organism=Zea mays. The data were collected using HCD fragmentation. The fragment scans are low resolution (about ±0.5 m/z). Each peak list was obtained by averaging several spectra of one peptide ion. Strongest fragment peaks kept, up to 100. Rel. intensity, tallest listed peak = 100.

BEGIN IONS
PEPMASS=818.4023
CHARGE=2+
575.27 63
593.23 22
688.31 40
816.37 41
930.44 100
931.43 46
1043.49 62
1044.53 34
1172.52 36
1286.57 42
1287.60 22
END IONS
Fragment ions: y5 at 575.27 | y6 at 688.31 | y7 at 816.37 | y8 at 930.44 | y9 at 1043.49 | y10 at 1172.52 | y11 at 1286.57 | b5 at 593.23 | y8 isotope at 931.43 | y9 isotope at 1044.53 | y11 isotope at 1287.60
Shortlist:
1. TTFNELNQLAEEAR, 0.99
PTMs: none
Elemental formula: C69H110N20O26
Monoisotopic mass: 1634.7900 Da
Cleavages seen: 7 of 13
Order not shown by the fragments: T1-F3, A10-R14